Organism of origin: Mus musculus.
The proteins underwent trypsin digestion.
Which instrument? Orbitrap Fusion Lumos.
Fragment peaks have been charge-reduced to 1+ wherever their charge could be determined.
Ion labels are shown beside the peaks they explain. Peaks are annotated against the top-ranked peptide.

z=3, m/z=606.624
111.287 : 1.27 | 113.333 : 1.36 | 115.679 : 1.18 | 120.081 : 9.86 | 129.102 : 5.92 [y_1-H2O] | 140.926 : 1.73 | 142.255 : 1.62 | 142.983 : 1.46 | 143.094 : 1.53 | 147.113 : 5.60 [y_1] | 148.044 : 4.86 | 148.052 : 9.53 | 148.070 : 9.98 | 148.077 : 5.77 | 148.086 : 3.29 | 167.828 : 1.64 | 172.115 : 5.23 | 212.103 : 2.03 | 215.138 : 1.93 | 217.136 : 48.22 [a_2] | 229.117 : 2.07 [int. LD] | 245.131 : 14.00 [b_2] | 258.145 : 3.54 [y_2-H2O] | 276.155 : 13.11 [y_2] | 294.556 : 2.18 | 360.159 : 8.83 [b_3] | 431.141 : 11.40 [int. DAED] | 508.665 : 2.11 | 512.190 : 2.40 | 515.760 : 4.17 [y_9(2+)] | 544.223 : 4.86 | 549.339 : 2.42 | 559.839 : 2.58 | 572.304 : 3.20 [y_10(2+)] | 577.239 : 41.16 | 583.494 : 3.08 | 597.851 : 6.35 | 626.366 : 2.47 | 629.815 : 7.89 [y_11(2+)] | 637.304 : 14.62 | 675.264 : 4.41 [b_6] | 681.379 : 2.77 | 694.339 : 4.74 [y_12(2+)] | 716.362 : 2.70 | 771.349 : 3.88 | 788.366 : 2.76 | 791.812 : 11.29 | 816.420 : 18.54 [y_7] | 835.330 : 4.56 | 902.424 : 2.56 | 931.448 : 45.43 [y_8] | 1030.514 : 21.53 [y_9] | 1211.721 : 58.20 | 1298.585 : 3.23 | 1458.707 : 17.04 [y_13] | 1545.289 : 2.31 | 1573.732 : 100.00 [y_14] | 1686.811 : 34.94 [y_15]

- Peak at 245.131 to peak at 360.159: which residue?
  Gap: 115.028 | Match: aspartate (D) | Residue mass: 115.027

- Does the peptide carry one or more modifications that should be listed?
  Yes, it carries deamidation on N9.

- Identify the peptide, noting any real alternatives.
  MLDAEDIVN[+0.9840]TARPDEK
Confidence in the match: 0.99

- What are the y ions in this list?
  y1, y2, y7, y8, y9, y10, y11, y12, y13, y14 and y15.

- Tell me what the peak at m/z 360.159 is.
  The signal at m/z 360.159 is annotated b_3: the first 3 residues (MLD), charge 1+.

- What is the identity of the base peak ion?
  Peak m/z 1573.732 -> y_14: the last 14 residues (DAEDIVNTARPDEK), charge 1+.